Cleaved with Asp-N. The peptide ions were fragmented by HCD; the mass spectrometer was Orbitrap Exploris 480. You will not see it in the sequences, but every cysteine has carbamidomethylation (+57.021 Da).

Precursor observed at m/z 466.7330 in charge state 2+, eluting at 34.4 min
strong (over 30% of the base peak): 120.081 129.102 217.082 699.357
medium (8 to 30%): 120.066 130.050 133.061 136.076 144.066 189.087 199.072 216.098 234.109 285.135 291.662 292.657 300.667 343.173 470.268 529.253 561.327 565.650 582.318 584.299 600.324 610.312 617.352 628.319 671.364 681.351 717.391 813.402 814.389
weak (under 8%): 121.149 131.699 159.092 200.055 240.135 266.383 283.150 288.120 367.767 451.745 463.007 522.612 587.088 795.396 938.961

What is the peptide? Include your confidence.
EGRWVANT
Est. probability: 99%

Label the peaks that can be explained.
b(6)+ 699.357
y(2)-NH3+ 217.082
b(5)+ 628.319
a(6)+ 671.364
y(1)+ 120.066
b(5)-H2O+ 610.312
b(7)+ 813.402
y(2)-H2O+ 216.098
b(6)-H2O+ 681.351
a(5)+ 600.324
b(3)+ 343.173
y(2)+ 234.109
b(4)+ 529.253
immonium W 159.092
y(3)-NH3+ 288.120
b(7)-H2O+ 795.396

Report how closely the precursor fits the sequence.
The deviation from the calculated m/z of 466.7329 is +0.3 ppm.